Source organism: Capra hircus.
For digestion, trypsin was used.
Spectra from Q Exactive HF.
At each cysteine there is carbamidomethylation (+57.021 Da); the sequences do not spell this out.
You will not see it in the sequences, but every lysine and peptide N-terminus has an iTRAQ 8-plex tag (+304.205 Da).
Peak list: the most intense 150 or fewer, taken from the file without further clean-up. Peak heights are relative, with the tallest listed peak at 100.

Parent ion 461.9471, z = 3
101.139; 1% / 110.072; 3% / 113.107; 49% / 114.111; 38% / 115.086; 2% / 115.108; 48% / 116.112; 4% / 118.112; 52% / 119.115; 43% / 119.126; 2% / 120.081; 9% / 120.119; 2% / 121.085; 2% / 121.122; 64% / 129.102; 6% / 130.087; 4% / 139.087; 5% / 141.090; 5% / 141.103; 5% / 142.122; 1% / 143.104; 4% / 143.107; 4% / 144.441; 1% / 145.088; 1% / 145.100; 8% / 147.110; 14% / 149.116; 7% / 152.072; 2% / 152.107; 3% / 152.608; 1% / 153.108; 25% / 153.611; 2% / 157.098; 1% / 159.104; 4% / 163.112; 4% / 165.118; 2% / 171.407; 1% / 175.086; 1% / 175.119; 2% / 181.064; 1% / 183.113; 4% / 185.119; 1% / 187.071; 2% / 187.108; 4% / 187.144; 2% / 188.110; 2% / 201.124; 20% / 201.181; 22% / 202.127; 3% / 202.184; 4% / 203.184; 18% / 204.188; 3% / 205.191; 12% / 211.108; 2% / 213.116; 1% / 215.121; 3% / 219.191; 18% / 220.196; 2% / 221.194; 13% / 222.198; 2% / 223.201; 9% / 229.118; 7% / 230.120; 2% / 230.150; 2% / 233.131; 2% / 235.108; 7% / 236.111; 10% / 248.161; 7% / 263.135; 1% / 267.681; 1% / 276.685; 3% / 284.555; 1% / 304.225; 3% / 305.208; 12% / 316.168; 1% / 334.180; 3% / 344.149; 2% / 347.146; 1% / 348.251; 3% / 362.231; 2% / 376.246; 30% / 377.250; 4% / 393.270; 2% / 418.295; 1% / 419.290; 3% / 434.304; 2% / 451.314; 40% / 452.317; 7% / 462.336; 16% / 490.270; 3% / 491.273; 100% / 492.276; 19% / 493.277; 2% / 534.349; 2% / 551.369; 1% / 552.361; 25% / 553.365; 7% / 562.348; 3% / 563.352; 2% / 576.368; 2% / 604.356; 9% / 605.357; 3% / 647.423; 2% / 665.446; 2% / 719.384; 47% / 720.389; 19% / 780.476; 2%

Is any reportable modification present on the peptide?
Nope.

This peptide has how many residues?
Residues: 7.

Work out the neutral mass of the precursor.
The m/z less the proton mass (1.00728), all multiplied by 3, is 1382.819 Da.

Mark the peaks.
- 451.314: y1 +K
- 552.361: y2 +T
- 276.685: y2^2
- 665.446: y3 +L
- 780.476: y4 +D
- 376.246: b1 +A
- 491.273: b2 +D
- 604.356: b3 +I
- 719.384: b4 +D
- 534.349: y2-H2O
- 267.681: y2-H2O^2
- 348.251: a1
- 576.368: a3
- 201.124: internal-DI-CO
- 229.118: internal-DI
- 305.208: cleaved tag
- 113.107: tag reporter
- 114.111: tag reporter
- 115.108: tag reporter
- 116.112: tag reporter
- 118.112: tag reporter
- 119.115: tag reporter
- 120.119: tag reporter
- 121.122: tag reporter
- 202.127: internal-DI-CO iso1
- 230.120: internal-DI iso1
- 377.250: b1 iso1
- 452.317: y1 iso1
- 492.276: b2 iso1
- 493.277: b2 iso2
- 553.365: y2 iso1
- 605.357: b3 iso1
- 720.389: b4 iso1

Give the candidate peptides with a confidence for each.
ADIDLTK
P(correct): 0.95

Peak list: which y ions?
y1, y2, y3 and y4.

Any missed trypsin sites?
There are none.

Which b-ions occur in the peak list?
b1, b2, b3 and b4.

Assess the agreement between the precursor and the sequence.
The calculated m/z is 461.9483, so the error is -2.6 ppm.